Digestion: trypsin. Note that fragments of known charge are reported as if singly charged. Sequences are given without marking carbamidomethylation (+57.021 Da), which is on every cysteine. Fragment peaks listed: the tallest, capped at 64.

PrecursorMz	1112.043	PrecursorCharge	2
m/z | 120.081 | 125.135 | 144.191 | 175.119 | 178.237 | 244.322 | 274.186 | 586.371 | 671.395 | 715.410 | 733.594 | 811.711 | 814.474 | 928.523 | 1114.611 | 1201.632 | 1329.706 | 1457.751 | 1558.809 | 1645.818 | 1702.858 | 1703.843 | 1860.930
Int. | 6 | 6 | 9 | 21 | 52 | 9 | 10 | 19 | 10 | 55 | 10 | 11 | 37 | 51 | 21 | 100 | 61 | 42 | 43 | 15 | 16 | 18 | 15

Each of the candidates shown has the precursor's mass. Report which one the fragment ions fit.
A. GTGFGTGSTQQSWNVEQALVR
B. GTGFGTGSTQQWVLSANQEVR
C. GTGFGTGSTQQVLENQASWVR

GTGFGTGSTQQSWNVEQALVR, candidate A. How many b and y ions does each candidate match? 14 for A, 9 for B and 9 for C.

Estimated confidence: almost certain, 99%
Peak annotations: 1201.632: y(10)+, 1329.706: y(11)+, 715.410: y(6)+, 928.523: y(8)+, 1558.809: y(13)+, 1457.751: y(12)+, 814.474: y(7)+, 1114.611: y(9)+, 175.119: y(1)+, 586.371: y(5)+, 1702.858: y(15)+, 1860.930: y(17)+, 1645.818: y(14)+, 274.186: y(2)+, 120.081: immonium F